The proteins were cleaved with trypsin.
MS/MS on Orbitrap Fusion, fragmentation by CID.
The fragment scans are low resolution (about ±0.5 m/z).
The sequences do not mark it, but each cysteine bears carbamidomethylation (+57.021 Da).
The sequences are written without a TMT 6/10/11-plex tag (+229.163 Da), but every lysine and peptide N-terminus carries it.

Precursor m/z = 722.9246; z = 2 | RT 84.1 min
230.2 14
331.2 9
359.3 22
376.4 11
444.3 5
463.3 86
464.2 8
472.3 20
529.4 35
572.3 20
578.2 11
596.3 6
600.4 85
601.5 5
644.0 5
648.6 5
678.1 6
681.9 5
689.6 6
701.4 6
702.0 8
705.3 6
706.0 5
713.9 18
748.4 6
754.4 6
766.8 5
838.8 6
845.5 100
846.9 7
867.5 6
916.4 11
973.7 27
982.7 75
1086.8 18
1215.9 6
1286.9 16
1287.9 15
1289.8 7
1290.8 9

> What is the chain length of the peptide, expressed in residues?
It contains 10 residues.

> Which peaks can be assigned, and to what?
y(1) +K 376.4 | y(2) +S 463.3 | y(3) +D 578.2 | y(5) +GI 748.4 | y(6) +P 845.5 | y(7) +A 916.4 | y(8) +G 973.7 | y(9) +L 1086.8 | b(1) +E 359.3 | b(2) +L 472.3 | b(3) +G 529.4 | b(4) +A 600.4 | b(6) +PG 754.4 | b(7) +I 867.5 | b(8) +D 982.7 | a(1) 331.2 | a(2) 444.3 | a(4) 572.3 | p-H2O 2+ 713.9 | y(2) isotope 464.2 | b(4) isotope 601.5

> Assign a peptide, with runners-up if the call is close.
ELGAPGIDSK
Posterior probability: 99%